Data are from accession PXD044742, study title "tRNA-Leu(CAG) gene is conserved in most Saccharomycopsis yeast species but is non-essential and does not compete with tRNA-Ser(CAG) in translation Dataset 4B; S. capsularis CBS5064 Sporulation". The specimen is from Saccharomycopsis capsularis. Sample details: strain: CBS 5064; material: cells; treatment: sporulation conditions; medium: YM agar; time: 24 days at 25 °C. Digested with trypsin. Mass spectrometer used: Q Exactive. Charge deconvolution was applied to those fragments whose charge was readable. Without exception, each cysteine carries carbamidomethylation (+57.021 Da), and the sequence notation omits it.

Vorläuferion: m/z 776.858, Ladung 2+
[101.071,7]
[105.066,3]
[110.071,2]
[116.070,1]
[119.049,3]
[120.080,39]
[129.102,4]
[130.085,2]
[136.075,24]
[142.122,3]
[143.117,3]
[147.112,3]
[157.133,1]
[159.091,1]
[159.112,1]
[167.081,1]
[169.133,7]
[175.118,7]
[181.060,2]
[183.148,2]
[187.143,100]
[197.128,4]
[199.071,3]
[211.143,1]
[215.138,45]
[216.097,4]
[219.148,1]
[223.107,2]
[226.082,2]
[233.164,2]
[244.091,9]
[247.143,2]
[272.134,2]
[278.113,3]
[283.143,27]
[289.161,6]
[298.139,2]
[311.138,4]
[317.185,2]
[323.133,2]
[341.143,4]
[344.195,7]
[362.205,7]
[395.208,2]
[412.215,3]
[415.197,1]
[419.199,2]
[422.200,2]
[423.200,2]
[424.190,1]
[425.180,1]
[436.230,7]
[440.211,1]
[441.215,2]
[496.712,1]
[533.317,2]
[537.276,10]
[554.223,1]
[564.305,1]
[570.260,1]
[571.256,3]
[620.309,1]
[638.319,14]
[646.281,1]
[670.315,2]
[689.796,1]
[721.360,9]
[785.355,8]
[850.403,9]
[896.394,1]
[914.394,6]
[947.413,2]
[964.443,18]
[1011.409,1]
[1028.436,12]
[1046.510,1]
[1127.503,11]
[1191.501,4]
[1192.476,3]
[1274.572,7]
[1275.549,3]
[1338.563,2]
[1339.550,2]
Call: TIFYNEM[Oxidation]TTFNR, 99%
Theoretical neutral mass: 1551.7028 Da
Intensity explained: 80%
Backbone bonds with an ion: 10 of 11
Source protein: Bifunctional hydroxyacyl-CoA dehydrogenase/enoyl-CoA hydratase (DASC09_022300, A0AAV5QK79)
Residues whose order the peaks leave open: T1-I2
Interpreted peaks: y1+ = 175.12, y2+ = 289.16, y3+ = 436.23, y4+ = 537.28, y5+ = 638.32, y6+ = 785.36, y7+ = 914.39, y8+ = 1028.44, y9+ = 1191.50, y10+ = 1338.56, b2+ = 215.14, b3+ = 362.21, y2-NH3+ = 272.13, y3-NH3+ = 419.20, y5-H2O+ = 620.31, y6-CH4SO+ = 721.36, y7-CH4SO+ = 850.40, y7-H2O+ = 896.39, y8-CH4SO+ = 964.44, y8-NH3+ = 1011.41, y9-CH4SO+ = 1127.50, y10-CH4SO+ = 1274.57, b2-H2O+ = 197.13, b3-H2O+ = 344.20, a2+ = 187.14, int NE-CO = 216.10, int NE-H2O = 226.08, int NE = 244.09, int YN = 278.11, int FY-CO = 283.14, int FY = 311.14, int FYN = 425.18, int FYNE = 554.22, imm. F = 120.08, imm. Y = 136.08